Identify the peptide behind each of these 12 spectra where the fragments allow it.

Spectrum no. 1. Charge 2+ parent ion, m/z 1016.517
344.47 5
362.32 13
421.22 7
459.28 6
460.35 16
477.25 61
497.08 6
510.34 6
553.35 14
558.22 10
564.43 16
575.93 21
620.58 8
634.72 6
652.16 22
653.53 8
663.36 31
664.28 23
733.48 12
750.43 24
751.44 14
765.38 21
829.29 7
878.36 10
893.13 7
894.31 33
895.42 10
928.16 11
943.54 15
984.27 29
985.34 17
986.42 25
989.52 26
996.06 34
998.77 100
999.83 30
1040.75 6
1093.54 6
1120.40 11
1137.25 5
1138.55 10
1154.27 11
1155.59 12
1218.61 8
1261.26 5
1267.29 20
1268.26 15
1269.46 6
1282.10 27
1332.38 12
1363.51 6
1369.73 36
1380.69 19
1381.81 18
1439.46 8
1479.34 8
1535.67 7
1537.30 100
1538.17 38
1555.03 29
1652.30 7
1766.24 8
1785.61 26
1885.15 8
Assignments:
- 362.32: y(3)
- 477.25: y(4)
- 663.36: y(6)
- 750.43: y(7)
- 878.36: y(8)
- 1138.55: y(10)
- 1380.69: y(12)
- 553.35: b(5)
- 652.16: b(6)
- 765.38: b(7)
- 894.31: b(8)
- 1369.73: b(12)
- 459.28: y(4)-18
- 558.22: y(5)-18
- 1120.40: y(10)-18
- 1363.51: y(12)-17
- 989.52: b(9)-18
- 751.44: y(7) isotope
- 895.42: b(8) isotope
- 1381.81: y(12) isotope
Sequence: [Delta:H(2)C(2)]-NLDLAVLELM[Oxidation]QSSVDNTK
Reliability: 90%

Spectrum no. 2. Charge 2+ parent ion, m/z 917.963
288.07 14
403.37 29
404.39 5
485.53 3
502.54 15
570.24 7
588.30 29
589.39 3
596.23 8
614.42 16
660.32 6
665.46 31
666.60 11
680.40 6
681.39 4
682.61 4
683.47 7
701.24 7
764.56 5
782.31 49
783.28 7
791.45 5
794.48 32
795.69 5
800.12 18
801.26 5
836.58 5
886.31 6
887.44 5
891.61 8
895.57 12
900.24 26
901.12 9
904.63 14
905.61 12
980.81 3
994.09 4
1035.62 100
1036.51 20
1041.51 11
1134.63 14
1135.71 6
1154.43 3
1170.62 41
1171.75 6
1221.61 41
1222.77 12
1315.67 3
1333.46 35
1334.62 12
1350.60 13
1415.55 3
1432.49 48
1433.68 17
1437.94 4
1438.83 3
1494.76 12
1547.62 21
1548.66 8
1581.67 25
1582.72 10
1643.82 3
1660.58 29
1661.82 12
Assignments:
- 288.07: y(2)
- 403.37: y(3)
- 502.54: y(4)
- 665.46: y(5)
- 794.48: y(6)
- 1035.62: y(8)
- 1134.63: y(9)
- 1221.61: y(10)
- 1350.60: y(11)
- 1494.76: y(13)
- 1581.67: y(14)
- 791.45: y(14)^2+
- 614.42: b(6)
- 701.24: b(7)
- 800.12: b(8)
- 1041.51: b(10)
- 1170.62: b(11)
- 1333.46: b(12)
- 1432.49: b(13)
- 1547.62: b(14)
- 1660.58: b(15)
- 596.23: b(6)-18
- 895.57: b(9)-18
- 1315.67: b(12)-18
- 1415.55: b(13)-17
- 1643.82: b(15)-17
- 782.31: b(8)-18 or y(14)-18^2+
- 404.39: y(3) isotope
- 666.60: y(5) isotope
- 801.26: b(8) isotope
- 1036.51: y(8) isotope
- 1135.71: y(9) isotope
- 1171.75: b(11) isotope
- 1222.77: y(10) isotope
- 1334.62: b(12) isotope
- 1433.68: b(13) isotope
- 1548.66: b(14) isotope
- 1582.72: y(14) isotope
Sequence: [Delta:H(2)C(2)]-VQSGSESVIQEYVDLR
Reliability: 90%

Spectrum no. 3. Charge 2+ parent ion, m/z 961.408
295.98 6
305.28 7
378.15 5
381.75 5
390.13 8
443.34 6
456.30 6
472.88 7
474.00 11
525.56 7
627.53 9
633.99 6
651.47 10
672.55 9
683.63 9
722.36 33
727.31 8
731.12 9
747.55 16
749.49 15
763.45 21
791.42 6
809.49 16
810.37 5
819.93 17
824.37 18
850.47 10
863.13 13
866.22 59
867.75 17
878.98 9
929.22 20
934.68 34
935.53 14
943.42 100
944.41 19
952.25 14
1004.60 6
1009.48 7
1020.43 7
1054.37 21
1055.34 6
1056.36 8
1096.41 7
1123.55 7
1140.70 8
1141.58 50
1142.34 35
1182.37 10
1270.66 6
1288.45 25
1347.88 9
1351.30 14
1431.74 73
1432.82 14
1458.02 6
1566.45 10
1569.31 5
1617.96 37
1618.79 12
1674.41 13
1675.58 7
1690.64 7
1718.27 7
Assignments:
- 305.28: y(3)
- 722.36: y(7)
- 809.49: y(8)
- 866.22: y(9)
- 1054.37: y(11)
- 1141.58: y(12)
- 1288.45: y(13)
- 1431.74: y(14)
- 1056.36: b(10)
- 1617.96: b(16)
- 791.42: y(8)-18
- 1123.55: y(12)-18
- 1270.66: y(13)-18
- 763.45: b(7)-18
- 850.47: b(8)-18
- 1096.41: b(11)-17
- 1182.37: b(12)-18
- 1690.64: a(17)
- 952.25: p-18^2+
- 810.37: y(8) isotope
- 1055.34: y(11) isotope
- 1432.82: y(14) isotope
- 1618.79: b(16) isotope
Sequence: SC[Carbamidomethyl]SGVE[Methyl]FSTSGSSNTDTGK
Reliability: 90%

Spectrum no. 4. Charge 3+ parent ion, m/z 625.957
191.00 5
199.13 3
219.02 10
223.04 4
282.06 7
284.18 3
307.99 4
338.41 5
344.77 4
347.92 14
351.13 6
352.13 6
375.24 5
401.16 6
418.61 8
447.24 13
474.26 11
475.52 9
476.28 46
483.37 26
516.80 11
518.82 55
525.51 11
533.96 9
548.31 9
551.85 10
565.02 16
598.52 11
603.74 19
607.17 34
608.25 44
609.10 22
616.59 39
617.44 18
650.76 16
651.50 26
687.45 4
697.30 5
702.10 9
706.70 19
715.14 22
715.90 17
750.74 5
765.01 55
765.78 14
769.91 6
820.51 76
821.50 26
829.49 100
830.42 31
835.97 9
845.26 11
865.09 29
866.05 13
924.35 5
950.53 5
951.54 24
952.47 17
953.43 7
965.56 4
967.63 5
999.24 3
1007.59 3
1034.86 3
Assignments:
- 375.24: y(6)^2+
- 965.56: y(8)
- 483.37: y(8)^2+
- 518.82: y(9)^2+
- 650.76: y(11)^2+
- 715.14: y(12)^2+
- 765.01: y(13)^2+
- 829.49: y(14)^2+
- 865.09: y(15)^2+
- 219.02: b(2)
- 447.24: b(4)
- 474.26: y(8)-18^2+
- 820.51: y(14)-18^2+
- 191.00: a(2)
- 548.31: a(5) or b(14)^3+
Sequence: FAEVEC[Trioxidation]LAESHQHLSK
Reliability: 85%
Could also be: anything else, 15%

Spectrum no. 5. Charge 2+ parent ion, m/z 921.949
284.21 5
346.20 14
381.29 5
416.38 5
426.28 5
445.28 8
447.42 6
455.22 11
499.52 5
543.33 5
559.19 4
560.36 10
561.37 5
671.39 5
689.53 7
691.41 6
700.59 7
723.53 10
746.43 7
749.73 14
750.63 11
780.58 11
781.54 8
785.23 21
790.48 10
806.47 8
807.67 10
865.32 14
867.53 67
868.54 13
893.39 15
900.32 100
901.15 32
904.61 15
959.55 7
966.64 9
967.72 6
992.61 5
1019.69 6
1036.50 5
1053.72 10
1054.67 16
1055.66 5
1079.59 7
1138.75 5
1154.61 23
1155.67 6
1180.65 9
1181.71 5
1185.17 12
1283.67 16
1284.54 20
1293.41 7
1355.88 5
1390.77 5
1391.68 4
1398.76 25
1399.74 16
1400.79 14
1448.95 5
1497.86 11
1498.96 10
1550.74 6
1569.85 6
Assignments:
- 284.21: y(2)
- 447.42: y(3)
- 723.53: y(5)
- 780.58: y(6)
- 867.53: y(7)
- 966.64: y(8)
- 1053.72: y(9)
- 1154.61: y(10)
- 1398.76: y(12)
- 1497.86: y(13)
- 749.73: y(13)^2+
- 785.23: y(14)^2+
- 346.20: b(3)
- 445.28: b(4)
- 689.53: b(6)
- 790.48: b(7)
- 1036.50: y(9)-17
- 1550.74: y(14)-18
- 671.39: b(6)-18
- 560.36: y(4) or b(5)
- 1283.67: y(11) or b(12)
- 868.54: y(7) isotope
- 967.72: y(8) isotope
- 1155.67: y(10) isotope
- 1399.74: y(12) isotope
- 1498.96: y(13) isotope
Sequence: [Delta:H(2)C(2)]-TFAVDETSVSGYIYHK
Reliability: 85%
Could also be: anything else, 15%

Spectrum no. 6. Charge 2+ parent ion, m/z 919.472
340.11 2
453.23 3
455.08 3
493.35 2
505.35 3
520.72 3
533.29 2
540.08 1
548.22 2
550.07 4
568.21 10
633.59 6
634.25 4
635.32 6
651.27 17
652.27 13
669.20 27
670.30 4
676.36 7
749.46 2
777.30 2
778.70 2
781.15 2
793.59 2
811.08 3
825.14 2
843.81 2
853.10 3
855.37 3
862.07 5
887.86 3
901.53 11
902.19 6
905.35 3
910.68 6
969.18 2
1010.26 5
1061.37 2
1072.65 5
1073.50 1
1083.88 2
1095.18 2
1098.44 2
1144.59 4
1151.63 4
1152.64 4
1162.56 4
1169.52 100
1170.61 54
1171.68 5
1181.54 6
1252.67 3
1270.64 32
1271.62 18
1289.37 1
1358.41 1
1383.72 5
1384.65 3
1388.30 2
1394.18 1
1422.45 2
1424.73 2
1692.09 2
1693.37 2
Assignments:
- 676.36: y(5)
- 1072.65: y(9)
- 1169.52: y(10)
- 1270.64: y(11)
- 1383.72: y(12)
- 862.07: y(16)^2+
- 455.08: b(5)
- 568.21: b(6)
- 669.20: b(7)
- 1162.56: b(12)
- 1151.63: y(10)-18
- 1252.67: y(11)-18
- 651.27: b(7)-18
- 1144.59: b(12)-18
- 910.68: p-18^2+
- 670.30: b(7) isotope
- 1073.50: y(9) isotope
- 1170.61: y(10) isotope
- 1271.62: y(11) isotope
- 1384.65: y(12) isotope
Sequence: DGPNALTPPPTTPEW[Trp->Kynurenin]IK
Reliability: 85%
Could also be: anything else, 15%

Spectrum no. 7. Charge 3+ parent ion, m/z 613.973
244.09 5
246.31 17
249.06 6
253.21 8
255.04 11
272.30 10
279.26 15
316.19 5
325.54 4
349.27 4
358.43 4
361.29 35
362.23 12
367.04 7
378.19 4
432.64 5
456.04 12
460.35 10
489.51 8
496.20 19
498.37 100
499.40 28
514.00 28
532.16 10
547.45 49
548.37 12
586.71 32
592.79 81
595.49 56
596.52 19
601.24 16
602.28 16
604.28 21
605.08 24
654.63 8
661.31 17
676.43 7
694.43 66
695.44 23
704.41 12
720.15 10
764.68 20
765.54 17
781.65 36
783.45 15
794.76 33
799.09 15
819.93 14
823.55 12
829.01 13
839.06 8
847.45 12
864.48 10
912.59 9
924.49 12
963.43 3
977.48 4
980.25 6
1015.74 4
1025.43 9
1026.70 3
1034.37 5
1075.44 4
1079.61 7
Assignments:
- 244.09: y(2)
- 358.43: y(3)
- 783.45: y(7)
- 912.59: y(8)
- 781.65: y(13)^2+
- 279.26: b(2)
- 799.09: b(13)^2+
- 847.45: b(14)^2+
- 456.04: b(7)-18^2+
Sequence: [Delta:H(2)C(2)]-HDPNM[Oxidation]KYELQLANPK
Reliability: 35%
Could also be: anything else, 65%

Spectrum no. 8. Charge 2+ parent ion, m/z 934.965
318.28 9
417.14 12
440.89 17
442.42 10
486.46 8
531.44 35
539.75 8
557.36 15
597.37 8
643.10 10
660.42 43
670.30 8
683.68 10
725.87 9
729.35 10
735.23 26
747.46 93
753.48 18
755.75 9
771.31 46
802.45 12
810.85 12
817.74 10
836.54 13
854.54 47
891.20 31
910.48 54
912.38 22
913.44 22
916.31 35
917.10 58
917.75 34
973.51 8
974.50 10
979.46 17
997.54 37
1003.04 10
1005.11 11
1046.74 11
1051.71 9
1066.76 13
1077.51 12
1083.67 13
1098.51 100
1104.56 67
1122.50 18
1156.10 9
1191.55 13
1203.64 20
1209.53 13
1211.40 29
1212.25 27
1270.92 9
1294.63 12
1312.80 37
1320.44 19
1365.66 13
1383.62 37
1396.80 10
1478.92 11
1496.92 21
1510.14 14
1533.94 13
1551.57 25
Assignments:
- 318.28: y(2)
- 417.14: y(3)
- 531.44: y(4)
- 660.42: y(5)
- 747.46: y(6)
- 910.48: y(7)
- 997.54: y(8)
- 1098.51: y(9)
- 1312.80: y(11)
- 1383.62: y(12)
- 1496.92: y(13)
- 486.46: b(5)
- 557.36: b(6)
- 771.31: b(8)
- 1122.50: b(11)
- 1209.53: b(12)
- 729.35: y(6)-18
- 979.46: y(8)-18
- 597.37: y(10)-18^2+
- 1294.63: y(11)-18
- 1365.66: y(12)-18
- 753.48: b(8)-18
- 854.54: b(9)-18
- 1104.56: b(11)-18
- 1191.55: b(12)-18
- 1533.94: b(15)-18
Sequence: DSGIIATLTSYSENVE[Methyl]R
Reliability: 85%
Could also be: anything else, 15%

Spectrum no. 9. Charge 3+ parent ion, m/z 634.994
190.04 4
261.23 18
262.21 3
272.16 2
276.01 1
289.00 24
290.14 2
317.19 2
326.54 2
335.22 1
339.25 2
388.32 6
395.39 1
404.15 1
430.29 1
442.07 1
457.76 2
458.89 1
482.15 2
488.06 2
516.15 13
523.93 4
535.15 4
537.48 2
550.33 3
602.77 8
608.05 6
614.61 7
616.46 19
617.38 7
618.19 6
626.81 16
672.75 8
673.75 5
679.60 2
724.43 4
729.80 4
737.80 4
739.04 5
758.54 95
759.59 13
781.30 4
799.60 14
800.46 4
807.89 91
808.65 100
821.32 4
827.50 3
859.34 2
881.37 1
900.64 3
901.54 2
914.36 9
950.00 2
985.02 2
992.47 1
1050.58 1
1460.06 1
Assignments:
- 616.46: y(11)^2+
- 758.54: y(14)^2+
- 807.89: y(15)^2+
- 388.32: b(3)
- 679.60: b(13)^2+
- 261.23: a(2)
- 672.75: b(6) or y(12)^2+
Sequence: [Delta:H(2)C(2)]-VYVGNLGNNGNKTELER
Reliability: 35%
Could also be: anything else, 65%

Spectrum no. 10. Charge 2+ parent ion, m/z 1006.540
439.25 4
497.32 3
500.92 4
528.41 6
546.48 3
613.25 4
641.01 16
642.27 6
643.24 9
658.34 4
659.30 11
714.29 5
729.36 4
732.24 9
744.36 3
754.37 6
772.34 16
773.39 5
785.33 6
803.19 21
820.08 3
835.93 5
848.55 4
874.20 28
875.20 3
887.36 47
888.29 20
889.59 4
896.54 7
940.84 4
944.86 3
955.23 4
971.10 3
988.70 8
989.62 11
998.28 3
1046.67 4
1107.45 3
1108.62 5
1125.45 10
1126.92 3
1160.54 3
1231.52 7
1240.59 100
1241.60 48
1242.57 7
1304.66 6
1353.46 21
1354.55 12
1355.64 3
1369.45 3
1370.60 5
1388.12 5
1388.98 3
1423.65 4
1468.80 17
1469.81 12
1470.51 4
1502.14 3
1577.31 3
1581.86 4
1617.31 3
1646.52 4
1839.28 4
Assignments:
- 643.24: y(5)
- 887.36: y(7)
- 500.92: y(8)^2+
- 1240.59: y(10)
- 1468.80: y(12)
- 1581.86: y(13)
- 896.54: y(15)^2+
- 659.30: b(6)
- 772.34: b(7)
- 1125.45: b(10)
- 642.27: b(6)-17
- 754.37: b(7)-18
- 1107.45: b(10)-18
- 744.36: a(7)
- 888.29: y(7) isotope
- 1241.60: y(10) isotope
- 1469.81: y(12) isotope
Sequence: YGPLLDLPE[Methyl]LPFPELER
Reliability: 85%
Could also be: anything else, 15%

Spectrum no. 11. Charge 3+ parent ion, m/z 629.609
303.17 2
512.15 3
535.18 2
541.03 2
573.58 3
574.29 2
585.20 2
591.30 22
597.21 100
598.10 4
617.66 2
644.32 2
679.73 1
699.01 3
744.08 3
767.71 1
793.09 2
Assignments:
- 303.17: y(2)
- 699.01: y(12)^2+
- 512.15: y(13)^3+
- 573.58: b(11)-98^2+
- 744.08: b(14)-98^2+
- 597.21: p-98^3+
Sequence: S[Phospho]VSHGSNHTQKPDEQR
Reliability: 35%
Could also be: SVS[Phospho]HGSNHTQKPDEQR, 30%; SVSHGSNHT[Phospho]QKPDEQR, 10%; anything else, 25%
These differ only in where the modification sits.

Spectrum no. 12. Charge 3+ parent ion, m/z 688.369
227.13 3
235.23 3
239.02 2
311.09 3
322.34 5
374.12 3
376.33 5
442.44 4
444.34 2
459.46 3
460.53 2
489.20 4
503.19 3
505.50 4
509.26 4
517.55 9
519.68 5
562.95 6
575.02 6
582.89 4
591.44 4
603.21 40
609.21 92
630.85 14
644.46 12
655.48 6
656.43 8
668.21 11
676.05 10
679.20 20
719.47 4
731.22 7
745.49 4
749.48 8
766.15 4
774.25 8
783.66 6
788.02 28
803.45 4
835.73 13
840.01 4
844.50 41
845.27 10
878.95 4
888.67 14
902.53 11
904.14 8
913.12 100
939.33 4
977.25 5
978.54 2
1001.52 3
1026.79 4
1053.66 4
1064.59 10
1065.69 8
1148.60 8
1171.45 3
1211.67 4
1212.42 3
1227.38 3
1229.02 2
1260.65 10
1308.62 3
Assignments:
- 517.55: y(5)
- 719.47: y(7)
- 939.33: y(9)
- 1260.65: y(12)
- 630.85: y(12)^2+
- 788.02: y(15)^2+
- 844.50: y(16)^2+
- 913.12: y(17)^2+
- 609.21: y(17)^3+
- 376.33: b(3)
- 489.20: b(4)
- 803.45: b(7)
- 562.95: b(10)^2+
- 591.44: b(11)^2+
- 774.25: b(14)^2+
- 902.53: b(17)^2+
- 835.73: y(16)-18^2+
- 603.21: y(17)-18^3+
Sequence: [Delta:H(2)C(2)]-VIHLSNLPHSGYSDSAVLK
Reliability: 75%
Could also be: anything else, 25%

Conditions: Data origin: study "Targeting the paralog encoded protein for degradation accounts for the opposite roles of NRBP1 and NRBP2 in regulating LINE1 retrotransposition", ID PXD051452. organism=Homo sapiens. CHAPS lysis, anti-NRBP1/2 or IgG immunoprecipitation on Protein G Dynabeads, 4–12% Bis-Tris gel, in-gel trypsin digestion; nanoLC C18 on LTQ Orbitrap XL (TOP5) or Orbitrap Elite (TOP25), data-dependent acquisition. Proteins were digested with trypsin. Fragments were measured at unit resolution, so match them within 0.5 m/z.